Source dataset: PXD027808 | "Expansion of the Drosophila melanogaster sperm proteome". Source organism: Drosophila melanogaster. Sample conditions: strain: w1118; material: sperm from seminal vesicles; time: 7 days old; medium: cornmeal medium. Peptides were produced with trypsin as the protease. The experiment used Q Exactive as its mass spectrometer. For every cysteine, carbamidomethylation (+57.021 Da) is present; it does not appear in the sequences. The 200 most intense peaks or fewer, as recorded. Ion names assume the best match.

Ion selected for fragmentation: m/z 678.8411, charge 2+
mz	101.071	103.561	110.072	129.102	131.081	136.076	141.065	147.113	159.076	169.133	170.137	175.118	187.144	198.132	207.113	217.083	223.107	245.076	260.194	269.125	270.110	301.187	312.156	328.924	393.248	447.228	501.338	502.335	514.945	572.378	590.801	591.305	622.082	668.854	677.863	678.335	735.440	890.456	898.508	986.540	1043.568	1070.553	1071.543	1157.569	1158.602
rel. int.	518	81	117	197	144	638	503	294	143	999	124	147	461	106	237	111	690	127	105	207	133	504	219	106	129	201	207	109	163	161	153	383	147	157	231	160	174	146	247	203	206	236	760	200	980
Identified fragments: y1 +K 147.113, y2 +L 260.194, y4 +LQ 501.338, y5 +A 572.378, y6 +Y 735.440, y7 +Y 898.508, y9 +GD 1070.553, b2 +GT 159.076, y1-H2O 129.102, y10-H2O^2+ 590.801, y10-NH3^2+ 591.305, b2-H2O 141.065, b3-H2O 269.125, b3-NH3 270.110, a2 131.081, immonium Q 101.071, immonium Y 136.076
Peptide matches:
1. GTQGDYYALQLK (prob. 0.99)
Modified residues: none | Calculated monoisotopic mass: 1355.6721 Da | Share of listed intensity explained: 36% | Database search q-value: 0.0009 | Order taken from the database: G1-T2, G4-D5, L9-Q10